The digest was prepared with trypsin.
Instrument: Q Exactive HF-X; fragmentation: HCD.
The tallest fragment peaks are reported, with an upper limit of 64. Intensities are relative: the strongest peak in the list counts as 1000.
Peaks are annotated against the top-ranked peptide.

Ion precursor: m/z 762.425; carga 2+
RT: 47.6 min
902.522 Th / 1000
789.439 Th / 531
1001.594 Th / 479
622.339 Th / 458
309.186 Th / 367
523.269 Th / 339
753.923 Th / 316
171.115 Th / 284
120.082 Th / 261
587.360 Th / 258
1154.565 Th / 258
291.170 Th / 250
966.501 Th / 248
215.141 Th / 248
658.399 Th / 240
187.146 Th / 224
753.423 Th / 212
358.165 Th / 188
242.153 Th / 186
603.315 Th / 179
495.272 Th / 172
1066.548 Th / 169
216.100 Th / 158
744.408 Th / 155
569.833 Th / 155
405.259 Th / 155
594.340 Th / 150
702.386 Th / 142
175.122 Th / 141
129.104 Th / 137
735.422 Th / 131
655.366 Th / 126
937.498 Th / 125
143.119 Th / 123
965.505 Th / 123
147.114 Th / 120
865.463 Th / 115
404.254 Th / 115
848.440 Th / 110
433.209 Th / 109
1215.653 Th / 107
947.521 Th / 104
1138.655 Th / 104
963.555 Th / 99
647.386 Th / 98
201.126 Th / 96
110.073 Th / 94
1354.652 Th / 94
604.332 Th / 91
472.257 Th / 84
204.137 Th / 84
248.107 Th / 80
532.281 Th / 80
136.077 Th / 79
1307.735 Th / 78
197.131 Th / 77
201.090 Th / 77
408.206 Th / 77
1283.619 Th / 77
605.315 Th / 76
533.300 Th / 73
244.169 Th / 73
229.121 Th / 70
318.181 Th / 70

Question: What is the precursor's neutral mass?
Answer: The m/z less the proton mass (1.00728), all multiplied by 2, is 1522.835 Da.

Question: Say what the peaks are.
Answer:
110.073,immonium H
143.119,int. LG-CO
171.115,int. LG
175.122,y1
187.146,a2
197.131,b2-H2O
215.141,b2
244.169,a3
408.206,int. GNHV
495.272,a5
523.269,b5
569.833,y10(2+)
587.360,y5
594.340,a6
604.332,b6-H2O
605.315,b6-NH3
622.339,b6
655.366,y12(2+)
658.399,y6
735.422,b7
753.423,p-H2O(2+)
753.923,p-NH3(2+)
789.439,y7
848.440,b8-H2O
902.522,y8
937.498,b9
1001.594,y9
1138.655,y10

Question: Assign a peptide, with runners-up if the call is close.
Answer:
#1 TLGNHVIMAPTTLR (prob. 0.90)

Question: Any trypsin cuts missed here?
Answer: Missed cleavages: none.